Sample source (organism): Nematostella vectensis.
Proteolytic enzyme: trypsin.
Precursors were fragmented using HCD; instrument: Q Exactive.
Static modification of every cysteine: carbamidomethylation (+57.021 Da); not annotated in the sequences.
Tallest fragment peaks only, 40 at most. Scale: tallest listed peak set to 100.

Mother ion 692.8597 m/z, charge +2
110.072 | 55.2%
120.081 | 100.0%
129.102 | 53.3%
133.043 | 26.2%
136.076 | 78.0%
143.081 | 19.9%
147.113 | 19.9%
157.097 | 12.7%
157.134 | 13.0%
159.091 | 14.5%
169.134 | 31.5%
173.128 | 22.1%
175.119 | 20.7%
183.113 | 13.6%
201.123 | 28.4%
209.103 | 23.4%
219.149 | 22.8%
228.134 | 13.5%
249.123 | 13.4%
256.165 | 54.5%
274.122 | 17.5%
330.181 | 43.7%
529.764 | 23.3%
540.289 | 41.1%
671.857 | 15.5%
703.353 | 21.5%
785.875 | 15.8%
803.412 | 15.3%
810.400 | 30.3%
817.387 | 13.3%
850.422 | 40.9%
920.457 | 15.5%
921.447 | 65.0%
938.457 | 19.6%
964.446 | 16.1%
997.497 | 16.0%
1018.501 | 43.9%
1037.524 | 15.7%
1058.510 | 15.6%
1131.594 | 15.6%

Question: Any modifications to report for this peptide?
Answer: The answer is yes: carbamylation on the N-terminus.

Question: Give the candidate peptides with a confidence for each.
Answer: [Carbamyl]-VLAHAFYPPNGR
ID confidence: probable, 85%
Could also be: other (unlikely, 15%)

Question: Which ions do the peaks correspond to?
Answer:
ion	m/z
immonium H	110.072
immonium F	120.081
immonium Y	136.076
b1	143.081
y1	175.119
int(AH)	209.103
b2	256.165
y9++	529.764
y5	540.289
y6	703.353
y7	850.422
y9	1058.510

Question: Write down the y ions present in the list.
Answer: y1, y5, y6, y7 and y9.

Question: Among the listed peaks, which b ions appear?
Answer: b1 and b2.